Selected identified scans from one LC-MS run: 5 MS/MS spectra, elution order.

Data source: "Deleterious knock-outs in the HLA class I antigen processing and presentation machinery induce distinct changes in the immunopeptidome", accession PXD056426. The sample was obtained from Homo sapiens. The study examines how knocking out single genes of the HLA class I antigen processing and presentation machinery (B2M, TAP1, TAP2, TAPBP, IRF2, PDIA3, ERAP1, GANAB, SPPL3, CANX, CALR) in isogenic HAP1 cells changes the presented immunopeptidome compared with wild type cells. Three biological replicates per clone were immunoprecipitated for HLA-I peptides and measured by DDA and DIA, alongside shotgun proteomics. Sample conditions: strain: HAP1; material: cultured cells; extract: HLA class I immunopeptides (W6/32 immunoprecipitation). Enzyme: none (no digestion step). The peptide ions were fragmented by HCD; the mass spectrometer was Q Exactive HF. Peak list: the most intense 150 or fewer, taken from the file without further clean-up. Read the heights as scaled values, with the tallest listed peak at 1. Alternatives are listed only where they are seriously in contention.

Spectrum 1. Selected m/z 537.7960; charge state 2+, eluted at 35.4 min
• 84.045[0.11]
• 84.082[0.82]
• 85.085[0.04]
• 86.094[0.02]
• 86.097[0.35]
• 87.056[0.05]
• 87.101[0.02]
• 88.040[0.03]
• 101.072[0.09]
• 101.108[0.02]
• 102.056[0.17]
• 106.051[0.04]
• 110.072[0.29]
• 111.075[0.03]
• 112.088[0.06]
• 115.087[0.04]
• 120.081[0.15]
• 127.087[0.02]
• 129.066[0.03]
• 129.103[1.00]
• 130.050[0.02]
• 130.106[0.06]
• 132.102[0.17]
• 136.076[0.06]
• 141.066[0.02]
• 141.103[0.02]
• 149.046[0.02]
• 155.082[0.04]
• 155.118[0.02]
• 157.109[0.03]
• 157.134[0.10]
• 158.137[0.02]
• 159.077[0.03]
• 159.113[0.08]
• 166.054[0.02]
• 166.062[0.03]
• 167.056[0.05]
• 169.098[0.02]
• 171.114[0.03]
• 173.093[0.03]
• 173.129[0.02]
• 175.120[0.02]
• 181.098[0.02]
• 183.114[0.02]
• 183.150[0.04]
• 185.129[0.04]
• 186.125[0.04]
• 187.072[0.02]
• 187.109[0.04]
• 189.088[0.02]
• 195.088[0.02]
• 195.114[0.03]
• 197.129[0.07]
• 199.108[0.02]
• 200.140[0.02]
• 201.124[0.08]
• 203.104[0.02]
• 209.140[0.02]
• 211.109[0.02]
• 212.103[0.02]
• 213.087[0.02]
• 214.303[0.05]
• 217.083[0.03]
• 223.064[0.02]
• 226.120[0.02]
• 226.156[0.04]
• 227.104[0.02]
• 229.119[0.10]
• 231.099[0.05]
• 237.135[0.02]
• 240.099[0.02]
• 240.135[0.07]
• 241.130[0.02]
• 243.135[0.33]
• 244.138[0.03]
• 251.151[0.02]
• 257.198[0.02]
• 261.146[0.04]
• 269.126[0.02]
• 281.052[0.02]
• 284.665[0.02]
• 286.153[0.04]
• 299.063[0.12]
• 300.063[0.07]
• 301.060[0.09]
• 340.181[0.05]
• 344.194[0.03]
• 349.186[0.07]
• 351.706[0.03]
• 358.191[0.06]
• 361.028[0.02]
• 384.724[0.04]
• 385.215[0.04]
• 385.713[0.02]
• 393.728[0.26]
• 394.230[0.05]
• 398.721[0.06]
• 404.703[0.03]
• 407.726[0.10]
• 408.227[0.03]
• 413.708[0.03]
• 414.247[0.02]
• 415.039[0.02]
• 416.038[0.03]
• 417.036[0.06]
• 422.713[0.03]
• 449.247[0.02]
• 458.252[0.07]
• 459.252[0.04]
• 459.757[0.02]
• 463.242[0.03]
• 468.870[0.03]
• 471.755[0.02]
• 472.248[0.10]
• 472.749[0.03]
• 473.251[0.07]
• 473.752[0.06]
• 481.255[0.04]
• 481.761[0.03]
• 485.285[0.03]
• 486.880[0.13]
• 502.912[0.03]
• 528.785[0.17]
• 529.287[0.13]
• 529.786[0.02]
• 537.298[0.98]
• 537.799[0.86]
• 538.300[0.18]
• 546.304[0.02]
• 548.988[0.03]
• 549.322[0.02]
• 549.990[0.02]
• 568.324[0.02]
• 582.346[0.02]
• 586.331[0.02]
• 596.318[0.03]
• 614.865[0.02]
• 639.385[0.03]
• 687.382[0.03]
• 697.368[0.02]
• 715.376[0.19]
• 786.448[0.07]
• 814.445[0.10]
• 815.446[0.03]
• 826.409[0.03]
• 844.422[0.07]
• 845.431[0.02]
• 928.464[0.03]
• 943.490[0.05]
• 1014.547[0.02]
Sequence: REKATEVEL (very high, 99%)
Elemental formula: C45H79N13O17; Precursor error: +5.4 ppm; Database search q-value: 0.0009; Protein's organism: Homo sapiens
Fragment assignments:
m/z 132.102: y1
m/z 261.146: y2
m/z 286.153: b2
m/z 414.247: b3
m/z 485.285: b4
m/z 586.331: b5
m/z 715.376: b6
m/z 358.191: b6^2
m/z 814.445: b7
m/z 407.726: b7^2
m/z 943.490: b8
m/z 472.248: b8^2
m/z 243.135: y2-18
m/z 269.126: b2-17
m/z 568.324: b5-18
m/z 284.665: b5-18^2
m/z 697.368: b6-18
m/z 349.186: b6-18^2
m/z 398.721: b7-18^2
m/z 463.242: b8-18^2
m/z 687.382: a6
m/z 786.448: a7
m/z 528.785: precursor-18^2
m/z 537.799: precursor^2
m/z 84.045: immonium E-18
m/z 84.082: immonium K-17
m/z 86.097: immonium L/I
m/z 101.108: immonium K
m/z 102.056: immonium E
m/z 112.088: immonium R-17
m/z 85.085: immonium K-17 isotope
m/z 87.101: immonium L/I isotope
m/z 244.138: y2-18 isotope
m/z 408.227: b7^2 isotope
m/z 472.749: b8^2 isotope
m/z 529.287: precursor-18^2 isotope
m/z 529.786: precursor-18^2 2nd isotope
m/z 538.300: precursor^2 isotope
m/z 815.446: b7 isotope

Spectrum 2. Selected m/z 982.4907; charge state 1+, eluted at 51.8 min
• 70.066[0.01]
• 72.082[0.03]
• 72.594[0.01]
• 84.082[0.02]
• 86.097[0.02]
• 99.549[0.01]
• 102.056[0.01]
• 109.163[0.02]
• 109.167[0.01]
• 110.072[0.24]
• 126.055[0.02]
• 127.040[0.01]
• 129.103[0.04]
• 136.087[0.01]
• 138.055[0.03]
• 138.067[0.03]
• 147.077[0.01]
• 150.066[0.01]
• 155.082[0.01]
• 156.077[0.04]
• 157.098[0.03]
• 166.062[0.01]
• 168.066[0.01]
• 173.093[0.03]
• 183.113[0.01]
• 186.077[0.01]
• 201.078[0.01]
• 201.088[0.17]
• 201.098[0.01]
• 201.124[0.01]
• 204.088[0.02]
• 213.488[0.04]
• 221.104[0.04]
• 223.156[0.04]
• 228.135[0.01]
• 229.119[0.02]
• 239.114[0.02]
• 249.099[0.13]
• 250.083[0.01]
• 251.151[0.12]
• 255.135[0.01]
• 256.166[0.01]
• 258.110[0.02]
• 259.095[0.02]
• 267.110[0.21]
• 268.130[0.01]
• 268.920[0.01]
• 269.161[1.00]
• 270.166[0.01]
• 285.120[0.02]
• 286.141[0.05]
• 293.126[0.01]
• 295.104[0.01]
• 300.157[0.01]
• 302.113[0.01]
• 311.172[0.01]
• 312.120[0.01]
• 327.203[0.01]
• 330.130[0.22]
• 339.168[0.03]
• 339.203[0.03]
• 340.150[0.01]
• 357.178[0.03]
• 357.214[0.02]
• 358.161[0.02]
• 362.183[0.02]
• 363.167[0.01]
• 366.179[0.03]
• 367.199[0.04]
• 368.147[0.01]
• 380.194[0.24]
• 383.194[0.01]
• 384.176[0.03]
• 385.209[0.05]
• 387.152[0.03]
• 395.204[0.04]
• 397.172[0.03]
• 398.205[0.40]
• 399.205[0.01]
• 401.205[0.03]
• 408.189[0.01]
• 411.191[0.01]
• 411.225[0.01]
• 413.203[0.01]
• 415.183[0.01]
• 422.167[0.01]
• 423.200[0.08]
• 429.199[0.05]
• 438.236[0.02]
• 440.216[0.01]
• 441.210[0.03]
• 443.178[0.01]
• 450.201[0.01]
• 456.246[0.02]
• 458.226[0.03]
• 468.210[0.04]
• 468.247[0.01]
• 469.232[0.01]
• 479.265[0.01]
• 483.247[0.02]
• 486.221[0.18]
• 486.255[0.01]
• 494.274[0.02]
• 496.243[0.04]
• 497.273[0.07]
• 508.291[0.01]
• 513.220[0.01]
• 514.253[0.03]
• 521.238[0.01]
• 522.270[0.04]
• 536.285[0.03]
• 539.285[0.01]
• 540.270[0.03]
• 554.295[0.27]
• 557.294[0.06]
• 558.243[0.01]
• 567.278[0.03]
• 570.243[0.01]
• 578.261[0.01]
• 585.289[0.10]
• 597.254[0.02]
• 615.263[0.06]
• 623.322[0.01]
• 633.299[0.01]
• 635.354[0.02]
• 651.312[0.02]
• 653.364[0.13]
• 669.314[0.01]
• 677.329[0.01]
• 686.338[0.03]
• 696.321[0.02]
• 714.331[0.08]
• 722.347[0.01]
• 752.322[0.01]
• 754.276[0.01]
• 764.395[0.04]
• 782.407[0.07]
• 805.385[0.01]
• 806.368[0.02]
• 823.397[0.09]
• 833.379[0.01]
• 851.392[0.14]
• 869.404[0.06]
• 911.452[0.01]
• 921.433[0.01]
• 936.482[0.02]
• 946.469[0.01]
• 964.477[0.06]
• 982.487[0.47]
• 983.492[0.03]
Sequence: AEEVGVEHL (very high, 99%)
Elemental formula: C42H67N11O16; Precursor error: +6.8 ppm; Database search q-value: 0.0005; Protein's organism: Homo sapiens
Fragment assignments:
m/z 269.161: y2
m/z 398.205: y3
m/z 497.273: y4
m/z 554.295: y5
m/z 653.364: y6
m/z 782.407: y7
m/z 911.452: y8
m/z 201.088: b2
m/z 330.130: b3
m/z 429.199: b4
m/z 486.221: b5
m/z 585.289: b6
m/z 714.331: b7
m/z 851.392: b8
m/z 251.151: y2-18
m/z 380.194: y3-18
m/z 479.265: y4-18
m/z 536.285: y5-18
m/z 635.354: y6-18
m/z 764.395: y7-18
m/z 411.191: b4-18
m/z 468.210: b5-18
m/z 567.278: b6-18
m/z 696.321: b7-18
m/z 833.379: b8-18
m/z 173.093: a2
m/z 401.205: a4
m/z 458.226: a5
m/z 557.294: a6
m/z 686.338: a7
m/z 823.397: a8
m/z 964.477: precursor-18
m/z 982.487: precursor
m/z 129.103: internal-VG-28
m/z 157.098: internal-VG
m/z 201.124: internal-EV-28
m/z 229.119: internal-EV
m/z 239.114: internal-EH-28
m/z 249.099: internal-EH-18
m/z 256.166: internal-VGV
m/z 259.095: internal-EE
m/z 267.110: internal-EH
m/z 268.130: internal-EVG-18
m/z 286.141: internal-EVG
m/z 340.150: internal-EEV-18
m/z 358.161: internal-EEV
m/z 366.179: internal-VEH
m/z 385.209: internal-EVGV
m/z 415.183: internal-EEVG
m/z 423.200: internal-GVEH
m/z 72.082: immonium V
m/z 86.097: immonium L/I
m/z 102.056: immonium E
m/z 110.072: immonium H
m/z 270.166: y2 isotope
m/z 399.205: y3 isotope
m/z 983.492: precursor isotope

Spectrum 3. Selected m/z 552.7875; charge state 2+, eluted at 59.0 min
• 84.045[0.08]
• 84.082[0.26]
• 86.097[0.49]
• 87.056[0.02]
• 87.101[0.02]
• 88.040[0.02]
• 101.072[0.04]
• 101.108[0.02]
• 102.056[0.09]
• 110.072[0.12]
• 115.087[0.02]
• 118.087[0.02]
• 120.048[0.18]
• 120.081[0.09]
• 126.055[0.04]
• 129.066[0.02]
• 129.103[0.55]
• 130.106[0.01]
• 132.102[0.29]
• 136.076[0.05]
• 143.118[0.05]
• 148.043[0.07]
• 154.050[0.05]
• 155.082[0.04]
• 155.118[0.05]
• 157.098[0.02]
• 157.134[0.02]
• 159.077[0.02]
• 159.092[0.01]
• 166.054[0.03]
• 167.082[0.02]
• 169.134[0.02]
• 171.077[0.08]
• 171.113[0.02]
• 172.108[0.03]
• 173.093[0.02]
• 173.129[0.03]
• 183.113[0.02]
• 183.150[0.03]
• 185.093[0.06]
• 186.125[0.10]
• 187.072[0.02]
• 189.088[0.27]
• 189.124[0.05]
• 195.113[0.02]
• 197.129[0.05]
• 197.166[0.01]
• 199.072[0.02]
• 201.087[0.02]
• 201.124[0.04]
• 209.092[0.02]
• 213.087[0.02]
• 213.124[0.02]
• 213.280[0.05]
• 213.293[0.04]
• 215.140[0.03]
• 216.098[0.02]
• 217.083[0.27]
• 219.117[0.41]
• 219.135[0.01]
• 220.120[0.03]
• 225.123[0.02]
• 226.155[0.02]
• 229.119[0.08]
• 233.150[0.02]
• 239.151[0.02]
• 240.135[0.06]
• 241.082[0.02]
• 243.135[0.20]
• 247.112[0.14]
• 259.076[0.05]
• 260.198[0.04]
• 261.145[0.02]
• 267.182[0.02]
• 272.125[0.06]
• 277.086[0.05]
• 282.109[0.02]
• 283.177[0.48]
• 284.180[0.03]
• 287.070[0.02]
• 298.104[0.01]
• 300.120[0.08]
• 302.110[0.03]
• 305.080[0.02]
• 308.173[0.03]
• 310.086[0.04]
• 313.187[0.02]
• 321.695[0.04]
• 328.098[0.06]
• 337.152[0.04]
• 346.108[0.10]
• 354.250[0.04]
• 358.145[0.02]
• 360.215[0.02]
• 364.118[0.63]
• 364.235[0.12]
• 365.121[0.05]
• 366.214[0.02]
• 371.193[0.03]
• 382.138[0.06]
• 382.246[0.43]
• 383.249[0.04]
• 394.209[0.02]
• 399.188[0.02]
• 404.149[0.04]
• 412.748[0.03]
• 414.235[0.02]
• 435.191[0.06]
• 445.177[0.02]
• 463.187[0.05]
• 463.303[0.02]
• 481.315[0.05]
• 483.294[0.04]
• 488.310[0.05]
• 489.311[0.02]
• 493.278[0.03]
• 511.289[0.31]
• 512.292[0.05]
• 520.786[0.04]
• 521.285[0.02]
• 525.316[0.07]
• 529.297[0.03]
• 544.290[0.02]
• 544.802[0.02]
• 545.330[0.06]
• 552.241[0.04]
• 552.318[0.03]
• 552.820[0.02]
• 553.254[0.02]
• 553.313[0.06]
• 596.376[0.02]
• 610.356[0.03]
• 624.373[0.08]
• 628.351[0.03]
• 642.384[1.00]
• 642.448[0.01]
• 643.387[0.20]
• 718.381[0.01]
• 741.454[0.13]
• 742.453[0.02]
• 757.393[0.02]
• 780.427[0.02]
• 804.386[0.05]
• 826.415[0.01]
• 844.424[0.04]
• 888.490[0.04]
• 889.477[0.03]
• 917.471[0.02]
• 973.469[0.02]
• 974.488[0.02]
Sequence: SEM[Oxidation]VPGKVEL (very high, 99%)
Elemental formula: C47H81N11O17S; Precursor error: +6.5 ppm; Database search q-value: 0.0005; Protein's organism: Homo sapiens
Fragment assignments:
m/z 132.102: y1
m/z 261.145: y2
m/z 360.215: y3
m/z 488.310: y4
m/z 545.330: y5
m/z 642.384: y6
m/z 321.695: y6^2
m/z 741.454: y7
m/z 888.490: y8
m/z 217.083: b2
m/z 364.118: b3
m/z 463.187: b4
m/z 844.424: b8
m/z 973.469: b9
m/z 243.135: y2-18
m/z 624.373: y6-18
m/z 199.072: b2-18
m/z 300.120: b3-64
m/z 346.108: b3-18
m/z 399.188: b4-64
m/z 445.177: b4-18
m/z 780.427: b8-64
m/z 826.415: b8-18
m/z 189.088: a2
m/z 435.191: a4
m/z 520.786: precursor-64^2
m/z 283.177: internal-PGK
m/z 382.246: internal-VPGK
m/z 414.235: internal-GKVE
m/z 511.289: internal-PGKVE
m/z 84.045: immonium E-18
m/z 84.082: immonium K-17
m/z 86.097: immonium L/I
m/z 101.108: immonium K
m/z 102.056: immonium E
m/z 87.101: immonium L/I isotope
m/z 284.180: internal-PGK isotope
m/z 365.121: b3 isotope
m/z 383.249: internal-VPGK isotope
m/z 489.311: y4 isotope
m/z 512.292: internal-PGKVE isotope
m/z 521.285: precursor-64^2 isotope
m/z 643.387: y6 isotope
m/z 742.453: y7 isotope

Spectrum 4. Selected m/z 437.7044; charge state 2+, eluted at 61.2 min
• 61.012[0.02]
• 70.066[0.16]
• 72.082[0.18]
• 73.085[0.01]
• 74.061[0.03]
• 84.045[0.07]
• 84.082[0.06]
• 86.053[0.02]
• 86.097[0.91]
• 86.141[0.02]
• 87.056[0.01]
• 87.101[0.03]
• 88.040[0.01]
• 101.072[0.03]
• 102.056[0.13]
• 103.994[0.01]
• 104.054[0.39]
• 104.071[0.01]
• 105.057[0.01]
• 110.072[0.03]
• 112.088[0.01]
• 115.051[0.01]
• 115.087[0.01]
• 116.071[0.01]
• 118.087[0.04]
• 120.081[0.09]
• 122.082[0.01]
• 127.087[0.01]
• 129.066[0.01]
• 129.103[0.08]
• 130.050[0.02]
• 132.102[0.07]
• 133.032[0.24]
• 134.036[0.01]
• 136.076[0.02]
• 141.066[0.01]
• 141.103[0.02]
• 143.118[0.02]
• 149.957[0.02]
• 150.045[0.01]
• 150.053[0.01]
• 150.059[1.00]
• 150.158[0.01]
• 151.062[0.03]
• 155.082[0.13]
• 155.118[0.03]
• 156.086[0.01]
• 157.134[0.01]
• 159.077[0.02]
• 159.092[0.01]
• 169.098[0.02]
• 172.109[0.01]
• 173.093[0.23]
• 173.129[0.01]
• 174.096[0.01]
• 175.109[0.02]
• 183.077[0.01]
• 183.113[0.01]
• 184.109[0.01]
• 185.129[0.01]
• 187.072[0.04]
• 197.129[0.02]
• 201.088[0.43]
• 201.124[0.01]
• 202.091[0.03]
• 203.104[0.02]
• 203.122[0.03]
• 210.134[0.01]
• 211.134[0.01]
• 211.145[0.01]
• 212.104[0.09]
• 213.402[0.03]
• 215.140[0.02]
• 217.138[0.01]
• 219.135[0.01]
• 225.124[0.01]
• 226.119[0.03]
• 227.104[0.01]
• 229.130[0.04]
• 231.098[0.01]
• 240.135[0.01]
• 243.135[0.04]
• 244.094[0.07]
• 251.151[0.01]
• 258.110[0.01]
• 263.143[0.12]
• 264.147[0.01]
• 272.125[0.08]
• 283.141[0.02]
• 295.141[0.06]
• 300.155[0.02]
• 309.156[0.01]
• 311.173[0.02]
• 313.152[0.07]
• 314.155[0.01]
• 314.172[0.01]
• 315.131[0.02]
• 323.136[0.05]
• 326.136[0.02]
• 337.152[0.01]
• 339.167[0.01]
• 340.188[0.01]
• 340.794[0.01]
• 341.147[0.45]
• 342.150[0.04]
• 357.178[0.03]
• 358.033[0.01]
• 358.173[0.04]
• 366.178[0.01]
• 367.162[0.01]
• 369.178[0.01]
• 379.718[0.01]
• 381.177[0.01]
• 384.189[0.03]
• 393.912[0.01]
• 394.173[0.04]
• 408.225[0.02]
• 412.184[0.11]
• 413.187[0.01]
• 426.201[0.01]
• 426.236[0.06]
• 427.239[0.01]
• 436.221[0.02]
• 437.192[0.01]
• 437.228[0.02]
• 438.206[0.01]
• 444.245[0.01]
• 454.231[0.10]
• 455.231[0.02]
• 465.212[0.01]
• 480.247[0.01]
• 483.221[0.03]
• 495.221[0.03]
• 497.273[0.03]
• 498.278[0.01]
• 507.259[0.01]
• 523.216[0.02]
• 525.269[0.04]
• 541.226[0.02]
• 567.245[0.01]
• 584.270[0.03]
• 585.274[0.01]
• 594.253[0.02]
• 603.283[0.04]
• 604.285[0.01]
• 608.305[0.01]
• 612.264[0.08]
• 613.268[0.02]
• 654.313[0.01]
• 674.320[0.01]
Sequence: AEAPGGELM (very high, 99%)
Elemental formula: C36H59N9O14S; Precursor error: +4.6 ppm; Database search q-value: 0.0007; Protein's organism: Homo sapiens
Fragment assignments:
m/z 150.059: y1
m/z 263.143: y2
m/z 603.283: y6
m/z 674.320: y7
m/z 201.088: b2
m/z 272.125: b3
m/z 369.178: b4
m/z 426.201: b5
m/z 483.221: b6
m/z 612.264: b7
m/z 183.077: b2-18
m/z 465.212: b6-18
m/z 594.253: b7-18
m/z 173.093: a2
m/z 584.270: a7
m/z 87.056: internal-GG-28
m/z 115.051: internal-GG
m/z 127.087: internal-PG-28
m/z 141.103: internal-AP-28
m/z 155.082: internal-PG
m/z 159.077: internal-GE-28
m/z 169.098: internal-AP
m/z 187.072: internal-GE
m/z 212.104: internal-PGG
m/z 215.140: internal-EL-28
m/z 225.124: internal-EL-18
m/z 226.119: internal-APG
m/z 243.135: internal-EL
m/z 244.094: internal-GGE
m/z 283.141: internal-APGG
m/z 300.155: internal-GEL
m/z 341.147: internal-PGGE
m/z 357.178: internal-GGEL
m/z 454.231: internal-PGGEL
m/z 70.066: immonium P
m/z 84.045: immonium E-18
m/z 86.097: immonium L/I
m/z 102.056: immonium E
m/z 104.054: immonium M
m/z 87.101: immonium L/I isotope
m/z 105.057: immonium M isotope
m/z 151.062: y1 isotope
m/z 156.086: internal-PG isotope
m/z 174.096: a2 isotope
m/z 202.091: b2 isotope
m/z 264.147: y2 isotope
m/z 342.150: internal-PGGE isotope
m/z 455.231: internal-PGGEL isotope
m/z 585.274: a7 isotope
m/z 604.285: y6 isotope
m/z 613.268: b7 isotope

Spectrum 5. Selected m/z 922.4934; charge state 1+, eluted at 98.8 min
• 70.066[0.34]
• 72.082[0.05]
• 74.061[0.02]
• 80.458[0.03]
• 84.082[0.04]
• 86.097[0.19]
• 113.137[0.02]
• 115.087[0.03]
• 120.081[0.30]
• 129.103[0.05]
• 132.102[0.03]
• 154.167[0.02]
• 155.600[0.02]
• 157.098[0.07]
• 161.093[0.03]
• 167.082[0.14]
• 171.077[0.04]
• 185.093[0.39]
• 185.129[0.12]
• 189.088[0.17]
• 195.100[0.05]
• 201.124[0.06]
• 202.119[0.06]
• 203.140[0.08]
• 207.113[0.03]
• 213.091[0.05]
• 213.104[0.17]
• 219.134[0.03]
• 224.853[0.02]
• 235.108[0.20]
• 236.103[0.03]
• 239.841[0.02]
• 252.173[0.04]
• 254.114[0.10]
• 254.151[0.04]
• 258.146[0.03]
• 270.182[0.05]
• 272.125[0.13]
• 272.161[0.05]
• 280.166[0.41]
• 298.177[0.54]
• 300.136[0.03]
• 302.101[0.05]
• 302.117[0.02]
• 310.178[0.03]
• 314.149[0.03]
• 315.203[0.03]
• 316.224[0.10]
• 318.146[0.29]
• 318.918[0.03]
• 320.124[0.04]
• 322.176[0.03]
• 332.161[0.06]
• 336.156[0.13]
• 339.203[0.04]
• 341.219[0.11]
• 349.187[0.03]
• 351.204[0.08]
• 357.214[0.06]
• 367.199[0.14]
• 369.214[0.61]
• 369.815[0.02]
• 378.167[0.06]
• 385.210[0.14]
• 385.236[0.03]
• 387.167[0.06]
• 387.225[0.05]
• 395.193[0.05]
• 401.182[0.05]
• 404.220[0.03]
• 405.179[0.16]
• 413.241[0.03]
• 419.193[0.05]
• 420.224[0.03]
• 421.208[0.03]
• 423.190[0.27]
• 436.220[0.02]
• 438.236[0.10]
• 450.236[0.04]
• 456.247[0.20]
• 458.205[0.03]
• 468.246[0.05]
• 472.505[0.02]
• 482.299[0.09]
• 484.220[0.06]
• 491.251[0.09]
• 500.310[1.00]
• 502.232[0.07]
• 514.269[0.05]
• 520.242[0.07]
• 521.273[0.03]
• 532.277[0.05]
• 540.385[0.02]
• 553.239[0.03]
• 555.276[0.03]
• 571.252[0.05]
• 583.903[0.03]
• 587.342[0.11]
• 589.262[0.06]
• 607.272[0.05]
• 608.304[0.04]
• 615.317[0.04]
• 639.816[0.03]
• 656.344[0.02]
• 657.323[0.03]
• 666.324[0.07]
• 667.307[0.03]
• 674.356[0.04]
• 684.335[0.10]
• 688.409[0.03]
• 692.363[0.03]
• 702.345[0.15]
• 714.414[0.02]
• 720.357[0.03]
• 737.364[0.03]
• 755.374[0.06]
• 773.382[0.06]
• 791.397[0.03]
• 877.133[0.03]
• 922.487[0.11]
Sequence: STFSPSLAL (very high, 99%)
Elemental formula: C42H67N9O14; Precursor error: +5.8 ppm; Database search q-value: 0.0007; Protein's organism: Homo sapiens
Fragment assignments:
m/z 132.102: y1
m/z 203.140: y2
m/z 316.224: y3
m/z 500.310: y5
m/z 587.342: y6
m/z 189.088: b2
m/z 336.156: b3
m/z 423.190: b4
m/z 520.242: b5
m/z 607.272: b6
m/z 720.357: b7
m/z 791.397: b8
m/z 185.129: y2-18
m/z 482.299: y5-18
m/z 405.179: b4-18
m/z 502.232: b5-18
m/z 589.262: b6-18
m/z 702.345: b7-18
m/z 773.382: b8-18
m/z 161.093: a2
m/z 395.193: a4
m/z 692.363: a7
m/z 922.487: precursor
m/z 254.114: internal-SPS-18
m/z 254.151: internal-SLA-18
m/z 272.125: internal-SPS
m/z 272.161: internal-SLA
m/z 280.166: internal-PSL-18
m/z 298.177: internal-PSL
m/z 314.149: internal-FSP-18
m/z 332.161: internal-FSP
m/z 369.214: internal-PSLA
m/z 385.210: internal-SPSL
m/z 419.193: internal-FSPS
m/z 70.066: immonium P
m/z 74.061: immonium T
m/z 86.097: immonium L/I
m/z 120.081: immonium F